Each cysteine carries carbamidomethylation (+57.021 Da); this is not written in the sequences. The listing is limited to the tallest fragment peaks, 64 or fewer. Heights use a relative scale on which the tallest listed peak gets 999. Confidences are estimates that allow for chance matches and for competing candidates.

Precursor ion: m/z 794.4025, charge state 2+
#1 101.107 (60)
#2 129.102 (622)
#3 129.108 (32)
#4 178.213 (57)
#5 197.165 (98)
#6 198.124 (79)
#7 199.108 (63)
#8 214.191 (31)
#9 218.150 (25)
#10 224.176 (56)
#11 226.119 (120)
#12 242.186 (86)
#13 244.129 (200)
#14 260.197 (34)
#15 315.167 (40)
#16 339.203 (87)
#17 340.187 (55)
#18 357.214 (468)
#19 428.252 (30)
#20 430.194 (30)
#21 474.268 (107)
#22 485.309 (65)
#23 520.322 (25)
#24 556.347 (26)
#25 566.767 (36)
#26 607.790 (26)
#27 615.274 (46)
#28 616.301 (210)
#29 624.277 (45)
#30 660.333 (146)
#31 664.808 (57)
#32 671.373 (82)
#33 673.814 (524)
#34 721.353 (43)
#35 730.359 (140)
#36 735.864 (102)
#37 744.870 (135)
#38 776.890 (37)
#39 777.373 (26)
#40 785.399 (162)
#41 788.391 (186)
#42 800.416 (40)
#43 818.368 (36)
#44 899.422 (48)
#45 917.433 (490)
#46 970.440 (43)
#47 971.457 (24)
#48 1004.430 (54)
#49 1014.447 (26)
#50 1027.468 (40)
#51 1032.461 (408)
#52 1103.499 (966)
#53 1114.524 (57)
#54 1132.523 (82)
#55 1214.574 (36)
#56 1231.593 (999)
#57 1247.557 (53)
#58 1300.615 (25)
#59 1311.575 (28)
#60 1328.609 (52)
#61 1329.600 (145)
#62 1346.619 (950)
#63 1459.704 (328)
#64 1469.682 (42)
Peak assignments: no ion series assigned
Ranked matches: unassigned

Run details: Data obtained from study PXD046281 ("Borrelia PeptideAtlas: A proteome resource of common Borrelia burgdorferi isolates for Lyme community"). Sample from Borreliella burgdorferi. The sample: run type: fraction series; strain: B31-5A4; extract: total proteome, high pH reversed-phase fractionation; fraction: fraction 5.